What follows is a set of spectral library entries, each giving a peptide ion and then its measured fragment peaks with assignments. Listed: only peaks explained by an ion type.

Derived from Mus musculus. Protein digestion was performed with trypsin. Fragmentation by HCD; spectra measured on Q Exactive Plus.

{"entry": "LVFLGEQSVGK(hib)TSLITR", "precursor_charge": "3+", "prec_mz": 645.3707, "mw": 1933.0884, "mass_to_charge": [120.081, 171.113, 175.120, 185.165, 187.144, 201.124, 213.160, 215.140, 216.099, 276.168, 360.229, 389.252, 502.337, 589.367, 690.417, 904.552, 943.559, 961.567, 1147.683], "y": [74, 15, 30, 55, 21, 12, 44, 15, 30, 13, 21, 23, 24, 59, 84, 14, 13, 100, 15], "ion": ["Imm-F", "int(LG)", "y1", "a2", "int(IT-CO)", "int(SL)", "b2", "int(IT)", "int(QS)", "y2", "b3", "y3", "y4", "y5", "y6", "y7", "y8-H2O", "y8", "y10"]}
Confidence in the match: 90%

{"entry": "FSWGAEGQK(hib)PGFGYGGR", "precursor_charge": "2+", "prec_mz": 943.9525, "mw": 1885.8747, "mass_to_charge": [120.081, 129.066, 159.092, 175.119, 201.087, 207.113, 232.141, 235.108, 244.109, 246.124, 258.109, 274.120, 289.163, 315.144, 331.140, 400.221, 402.177, 403.179, 444.190, 452.226, 460.200, 509.248, 522.240, 656.317, 713.340, 793.368, 810.392, 1024.525, 1135.561, 1152.589, 1209.605, 1338.650], "y": [10, 2, 43, 5, 2, 4, 2, 3, 7, 3, 3, 4, 8, 5, 5, 3, 3, 4, 3, 4, 5, 12, 2, 4, 7, 9, 100, 16, 2, 5, 22, 7], "ion": ["Imm-F", "int(GA)", "Imm-W", "y1", "int(AE)", "a2", "y2", "b2", "int(WG)", "int(SW-CO)", "int(GAE)", "int(SW)", "y3", "int(WGA)", "int(SWG)", "int(GQK(hib))", "int(SWGA)", "b3-H2O", "int(WGAE)", "y4", "b4-H2O", "y5", "int(PGFGY)", "y6", "y7", "y8-NH3", "y8", "y9", "y10-NH3", "y10", "y11", "y12"]}
Confidence in the match: 90%